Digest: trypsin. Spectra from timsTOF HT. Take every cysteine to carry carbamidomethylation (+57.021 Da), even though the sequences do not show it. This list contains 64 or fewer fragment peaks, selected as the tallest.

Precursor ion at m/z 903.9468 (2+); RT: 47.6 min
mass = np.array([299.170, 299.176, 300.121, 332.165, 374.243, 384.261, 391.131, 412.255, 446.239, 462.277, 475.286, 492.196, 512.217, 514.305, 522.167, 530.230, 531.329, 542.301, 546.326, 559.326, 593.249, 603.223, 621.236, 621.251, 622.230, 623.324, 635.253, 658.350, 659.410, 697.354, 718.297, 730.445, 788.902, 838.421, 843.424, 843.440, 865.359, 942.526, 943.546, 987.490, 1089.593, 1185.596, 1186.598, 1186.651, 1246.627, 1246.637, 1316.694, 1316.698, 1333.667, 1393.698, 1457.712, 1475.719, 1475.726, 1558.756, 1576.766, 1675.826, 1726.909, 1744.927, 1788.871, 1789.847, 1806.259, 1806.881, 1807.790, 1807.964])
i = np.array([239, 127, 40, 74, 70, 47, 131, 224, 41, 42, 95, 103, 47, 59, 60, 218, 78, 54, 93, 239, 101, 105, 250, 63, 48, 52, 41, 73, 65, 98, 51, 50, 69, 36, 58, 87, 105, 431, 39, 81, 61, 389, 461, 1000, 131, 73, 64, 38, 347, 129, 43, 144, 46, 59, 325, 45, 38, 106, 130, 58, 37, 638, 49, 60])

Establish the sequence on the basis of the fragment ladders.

The precursor has m/z 903.9468 and charge 2+, which gives a neutral mass of 1805.879 Da.

y ions: C-terminus first, starting mass water plus a proton (19.018):
y? 374.243: +355.225 = a gap that this step does not resolve
y? 475.286: +101.043 = T
y? 546.326: +71.040 = A
y? 659.410: +113.084 = L/I
y? 730.445: +71.035 = A
y? 942.526: +212.081 = a mass that would fit D + P
y? 1089.593: +147.067 = F
y? 1186.651: +97.058 = P
y? 1475.719: +289.068 = a mass that would fit C(+57.02) + E
y? 1576.766: +101.047 = T
y? 1675.826: +99.060 = V
From the last y ion up to MH+: 131.06 = M

From the N-terminus, the b series, with one proton (1.007) as its origin:
b? 332.165: +331.158 = a gap that this step does not resolve
b? 492.196: +160.031 = C(+57.02)
b? 621.236: +129.040 = E
b? 718.297: +97.061 = P
b? 865.359: +147.062 = F

That gives MVTCEPF(212.081 Da)ALAT(355.225 Da); these steps do not settle the rest. Read L as L or I.

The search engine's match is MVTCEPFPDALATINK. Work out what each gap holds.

- PD: calculated 212.080, observed 212.081
- INK: calculated 355.222, observed 355.225
Peptide mass: 1805.869 Da (calculated).

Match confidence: almost certain, 99%
Annotated peaks:
* 374.243 = y3
* 475.286 = y4
* 546.326 = y5
* 659.410 = y6
* 730.445 = y7
* 942.526 = y9
* 1089.593 = y10
* 1186.651 = y11
* 658.350 = y12^2
* 1475.719 = y13
* 1576.766 = y14
* 1675.826 = y15
* 838.421 = y15^2
* 332.165 = b3
* 492.196 = b4
* 621.236 = b5
* 718.297 = b6
* 865.359 = b7
* 1457.712 = y13-18
* 1558.756 = y14-18
* 603.223 = b5-18
* 1806.881 = p
* 391.131 = int. TCE